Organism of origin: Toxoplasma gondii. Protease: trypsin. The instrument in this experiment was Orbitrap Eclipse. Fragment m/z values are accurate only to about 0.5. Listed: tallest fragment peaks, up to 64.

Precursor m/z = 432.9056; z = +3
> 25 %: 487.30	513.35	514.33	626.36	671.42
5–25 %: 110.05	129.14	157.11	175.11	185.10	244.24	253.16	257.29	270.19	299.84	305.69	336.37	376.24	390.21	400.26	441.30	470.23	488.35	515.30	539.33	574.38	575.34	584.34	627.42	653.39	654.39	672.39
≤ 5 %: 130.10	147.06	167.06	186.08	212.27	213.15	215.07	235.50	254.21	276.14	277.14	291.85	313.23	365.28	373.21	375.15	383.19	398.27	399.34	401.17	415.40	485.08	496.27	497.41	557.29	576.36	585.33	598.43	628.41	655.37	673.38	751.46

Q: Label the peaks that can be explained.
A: {"y(1) +R": 175.11, "y(2) +T": 276.14, "y(3) +N": 390.21, "y(4) +P": 487.30, "y(4)++": 244.24, "y(5) +S": 574.38, "y(6) +P": 671.42, "y(6)++": 336.37, "b(2) +LR": 270.19, "b(3) +Q": 398.27, "b(4) +D": 513.35, "b(4)++": 257.29, "b(5) +L": 626.36, "y(1)-H2O": 157.11, "y(3)-NH3": 373.21, "y(4)-NH3": 470.23, "y(6)-H2O": 653.39, "y(8)-H2O++": 441.30, "b(2)-NH3": 253.16, "b(4)-NH3": 496.27, "y(4) iso1": 488.35, "y(5) iso1": 575.34, "b(5) iso1": 627.42, "y(6) iso1": 672.39}

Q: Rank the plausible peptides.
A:
  LRQDLPSPNTR, 99%

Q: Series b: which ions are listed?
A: b2, b3, b4 and b5.

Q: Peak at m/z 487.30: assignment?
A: m/z 487.30, ion y(4), the last 4 residues (PNTR), charge 1+.

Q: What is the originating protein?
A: Uncharacterized protein (TGME49_235380, S8EZW4), residues 283 to 293.

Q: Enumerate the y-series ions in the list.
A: y1, y2, y3, y4, y5 and y6.